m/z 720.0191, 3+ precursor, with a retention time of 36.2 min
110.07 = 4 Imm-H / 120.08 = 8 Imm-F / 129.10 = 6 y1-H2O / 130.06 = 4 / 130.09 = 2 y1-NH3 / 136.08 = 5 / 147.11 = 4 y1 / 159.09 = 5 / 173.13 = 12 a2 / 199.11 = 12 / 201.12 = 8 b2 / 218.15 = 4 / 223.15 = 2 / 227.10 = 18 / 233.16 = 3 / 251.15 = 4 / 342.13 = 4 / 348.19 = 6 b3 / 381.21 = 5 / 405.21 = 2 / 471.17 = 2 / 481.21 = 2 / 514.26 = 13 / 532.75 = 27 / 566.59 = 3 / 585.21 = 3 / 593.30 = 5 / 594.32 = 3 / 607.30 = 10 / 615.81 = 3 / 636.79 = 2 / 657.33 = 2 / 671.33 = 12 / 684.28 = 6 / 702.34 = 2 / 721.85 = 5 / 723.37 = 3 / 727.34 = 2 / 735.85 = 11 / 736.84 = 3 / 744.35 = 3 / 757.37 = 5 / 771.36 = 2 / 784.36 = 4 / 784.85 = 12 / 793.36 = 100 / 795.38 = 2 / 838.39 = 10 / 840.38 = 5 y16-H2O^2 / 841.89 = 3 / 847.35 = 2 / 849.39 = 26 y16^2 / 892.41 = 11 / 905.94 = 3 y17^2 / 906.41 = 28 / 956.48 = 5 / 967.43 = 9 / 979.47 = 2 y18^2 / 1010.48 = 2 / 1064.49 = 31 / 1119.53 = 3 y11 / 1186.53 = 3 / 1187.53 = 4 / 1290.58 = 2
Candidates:
  SIFIPQDTHSAEDGNQGTIK: 90%
Mods: none
Share of listed intensity explained: 17%
Backbone bonds with an ion: 5 of 19
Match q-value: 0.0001
Protein's organism: Mus musculus
Residues whose order the peaks leave open: S1-I2, P5-H9, S10-I19

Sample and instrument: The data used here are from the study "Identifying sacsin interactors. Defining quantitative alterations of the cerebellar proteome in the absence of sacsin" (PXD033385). Species in the dataset: Homo sapiens and Mus musculus. For digestion, trypsin was used. MS/MS fragmentation: HCD.